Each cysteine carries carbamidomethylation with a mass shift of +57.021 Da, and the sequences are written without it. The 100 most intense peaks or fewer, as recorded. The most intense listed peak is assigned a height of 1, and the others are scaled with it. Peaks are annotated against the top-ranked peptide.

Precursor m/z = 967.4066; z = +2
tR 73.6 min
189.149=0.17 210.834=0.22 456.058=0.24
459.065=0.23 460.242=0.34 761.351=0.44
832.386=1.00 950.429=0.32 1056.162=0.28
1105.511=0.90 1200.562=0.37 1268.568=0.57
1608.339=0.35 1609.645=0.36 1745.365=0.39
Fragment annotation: 761.351 is y8; 832.386 is y9 +A; 1105.511 is y11 +CI; 1268.568 is y12 +Y
Best candidate: DDSGQYYCIASNDAGAAR
Certainty: 60%
Other candidates: anything else (prob. 40%)

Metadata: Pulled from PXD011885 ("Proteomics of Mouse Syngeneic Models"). Organism(s): Mus musculus. Sample conditions: strain: F9; tumor type: teratocarcinoma; extract: membrane-enriched fraction. Protease used: trypsin. The measurements used Q Exactive as the mass spectrometer and HCD for fragmentation.